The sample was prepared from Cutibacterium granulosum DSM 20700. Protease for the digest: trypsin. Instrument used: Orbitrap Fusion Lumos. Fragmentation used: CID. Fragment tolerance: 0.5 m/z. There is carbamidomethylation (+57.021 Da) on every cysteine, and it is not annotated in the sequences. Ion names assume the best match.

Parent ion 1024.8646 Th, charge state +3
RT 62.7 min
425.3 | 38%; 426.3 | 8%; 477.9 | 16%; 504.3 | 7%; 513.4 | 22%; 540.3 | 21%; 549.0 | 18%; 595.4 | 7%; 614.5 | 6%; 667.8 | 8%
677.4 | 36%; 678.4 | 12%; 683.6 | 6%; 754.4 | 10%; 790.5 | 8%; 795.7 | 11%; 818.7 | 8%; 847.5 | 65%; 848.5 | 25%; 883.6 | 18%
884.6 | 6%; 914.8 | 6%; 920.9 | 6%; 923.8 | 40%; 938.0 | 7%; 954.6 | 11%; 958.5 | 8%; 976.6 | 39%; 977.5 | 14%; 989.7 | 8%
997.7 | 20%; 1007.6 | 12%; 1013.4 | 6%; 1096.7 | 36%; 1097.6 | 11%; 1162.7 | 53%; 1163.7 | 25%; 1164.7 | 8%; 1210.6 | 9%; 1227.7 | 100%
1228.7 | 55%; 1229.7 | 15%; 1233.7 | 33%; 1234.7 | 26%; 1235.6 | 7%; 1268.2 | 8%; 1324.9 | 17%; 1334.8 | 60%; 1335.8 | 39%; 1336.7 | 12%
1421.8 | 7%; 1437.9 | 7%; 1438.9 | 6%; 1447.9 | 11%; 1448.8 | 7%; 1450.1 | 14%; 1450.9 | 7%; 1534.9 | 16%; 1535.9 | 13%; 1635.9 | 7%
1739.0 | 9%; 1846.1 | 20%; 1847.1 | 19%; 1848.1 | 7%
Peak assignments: 425.3 [y3] | 426.3 [y3 isotope] | 477.9 [b10^2+] | 513.4 [b11^2+] | 540.3 [y4] | 549.0 [b12^2+] | 595.4 [b6-NH3] | 614.5 [b13^2+] | 667.8 [y11^2+] | 677.4 [y5] | 678.4 [y5 isotope] | 754.4 [b8] | 790.5 [y6] | 818.7 [y14^2+] | 847.5 [y7] | 848.5 [y7 isotope] | 883.6 [b9] | 884.6 [b9 isotope] | 920.9 [b19^2+] | 923.8 [y16^2+] | 954.6 [b10] | 958.5 [y8-H2O] | 976.6 [y8] | 977.5 [y8 isotope] | 997.7 [a11] | 1007.6 [b11-H2O] | 1096.7 [b12] | 1097.6 [b12 isotope] | 1162.7 [y9] | 1163.7 [y9 isotope] | 1210.6 [b13-NH3] | 1227.7 [b13] | 1228.7 [b13 isotope] | 1233.7 [y10] | 1234.7 [y10 isotope] | 1324.9 [b26^2+] | 1334.8 [y11] | 1335.8 [y11 isotope] | 1437.9 [b15] | 1438.9 [b15 isotope] | 1447.9 [y12] | 1448.8 [y12 isotope] | 1450.1 [b28^2+ or y28-H2O^2+] | 1534.9 [y13] | 1535.9 [y13 isotope] | 1635.9 [y14] | 1739.0 [b18] | 1846.1 [y16] | 1847.1 [y16 isotope]
ID: RPASLSAAEAAAMPLTSITAWEGLHDHLR
Estimated probability: 99%
Elemental formula: C134H214N40O41S; Stretches of unproven order: R1-A8, P14-L15, H27-R29